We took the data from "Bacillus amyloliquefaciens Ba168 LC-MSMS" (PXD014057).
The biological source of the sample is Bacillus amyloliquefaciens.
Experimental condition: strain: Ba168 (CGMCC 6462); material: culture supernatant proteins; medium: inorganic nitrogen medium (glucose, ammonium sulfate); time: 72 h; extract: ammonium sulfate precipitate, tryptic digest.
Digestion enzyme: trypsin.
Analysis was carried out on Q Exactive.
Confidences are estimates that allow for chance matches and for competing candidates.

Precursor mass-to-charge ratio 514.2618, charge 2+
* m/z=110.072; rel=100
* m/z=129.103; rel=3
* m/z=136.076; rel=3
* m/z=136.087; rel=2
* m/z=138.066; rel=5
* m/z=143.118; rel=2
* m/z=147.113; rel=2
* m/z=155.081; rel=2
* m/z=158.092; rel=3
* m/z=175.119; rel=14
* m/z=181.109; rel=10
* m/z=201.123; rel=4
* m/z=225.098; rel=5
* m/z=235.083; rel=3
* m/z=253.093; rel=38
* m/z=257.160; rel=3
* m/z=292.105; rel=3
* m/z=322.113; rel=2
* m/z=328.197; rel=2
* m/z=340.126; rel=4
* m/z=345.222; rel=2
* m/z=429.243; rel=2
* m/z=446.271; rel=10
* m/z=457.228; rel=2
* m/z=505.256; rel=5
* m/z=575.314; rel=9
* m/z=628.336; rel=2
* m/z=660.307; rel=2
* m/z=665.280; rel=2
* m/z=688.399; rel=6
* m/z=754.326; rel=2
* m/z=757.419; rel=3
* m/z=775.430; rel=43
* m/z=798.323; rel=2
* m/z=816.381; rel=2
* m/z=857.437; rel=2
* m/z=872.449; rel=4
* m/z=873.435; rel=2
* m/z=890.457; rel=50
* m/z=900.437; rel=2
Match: HDSIETAVR (prob. 0.99)
Modifications: none | Formula: C42H70N14O16 | Monoisotopic mass: 1026.5094 Da | Mass error: -0.4 ppm | Share of listed intensity explained: 87% | Bond coverage: 7 of 8 | Protein match: Acetoin utilization AcuB family protein (PV946_04455, A0AAP3YCF9) | Location: 17-25 | Order taken from the database: A7-V8
What each peak is: 110.072 is imm. H | 890.457 is y8 | 775.430 is y7 | 253.093 is b2 | 175.119 is y1 | 446.271 is y4 | 575.314 is y5 | 688.399 is y6 | 505.256 is p-H2O 2+ | 225.098 is a2 | 872.449 is y8-H2O | 201.123 is internal SI | 340.126 is b3 | 235.083 is b2-H2O | 257.160 is y2-NH3 | 757.419 is y7-H2O | 158.092 is y1-NH3 | 322.113 is b3-H2O | 873.435 is y8-NH3 | 328.197 is y3-NH3 | 345.222 is y3 | 429.243 is y4-NH3